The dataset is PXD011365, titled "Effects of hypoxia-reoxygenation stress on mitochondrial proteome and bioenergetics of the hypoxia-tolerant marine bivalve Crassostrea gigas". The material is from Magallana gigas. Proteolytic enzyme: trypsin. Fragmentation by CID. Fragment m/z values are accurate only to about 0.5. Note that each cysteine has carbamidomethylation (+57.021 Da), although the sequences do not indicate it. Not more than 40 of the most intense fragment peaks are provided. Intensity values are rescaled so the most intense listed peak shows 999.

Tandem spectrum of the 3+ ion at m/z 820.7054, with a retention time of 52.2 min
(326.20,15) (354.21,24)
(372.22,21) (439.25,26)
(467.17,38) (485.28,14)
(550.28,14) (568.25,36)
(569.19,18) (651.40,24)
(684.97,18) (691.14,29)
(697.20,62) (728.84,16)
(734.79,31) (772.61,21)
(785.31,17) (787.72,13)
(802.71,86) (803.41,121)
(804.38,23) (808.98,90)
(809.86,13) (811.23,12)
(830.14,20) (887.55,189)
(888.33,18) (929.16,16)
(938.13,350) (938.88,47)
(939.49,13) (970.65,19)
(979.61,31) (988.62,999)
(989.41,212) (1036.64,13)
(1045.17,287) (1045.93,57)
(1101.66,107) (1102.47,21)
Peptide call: EEIITTDDEDTANTNSVSGSHPK, probability 90%
PTMs: none
Elemental formula: C99H158N28O45
Calculated monoisotopic mass: 2459.0936 Da
Explained intensity: 70%
Cleavages seen: 7 of 22
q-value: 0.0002
Protein: Apextrin C-terminal domain-containing protein (CGI_10002913, K1Q5H3)
Residues: 149-171
Measured neutral mass: 2459.094 Da
Order not fixed by the main ion series: E9-K23
Explained peaks:
| m/z | ion |
|---|---|
| 354.21 | b3-H2O |
| 372.22 | b3 |
| 467.17 | b4-H2O |
| 568.25 | b5-H2O |
| 569.19 | b5-H2O M+1 |
| 697.20 | y20(3+) |
| 734.79 | y21(3+) |
| 772.61 | y15(2+) |
| 830.14 | y16(2+) |
| 887.55 | y17(2+) |
| 938.13 | y18(2+) |
| 979.61 | y19-H2O(2+) |
| 988.62 | y19(2+) |
| 1045.17 | y20(2+) |
| 1101.66 | y21(2+) |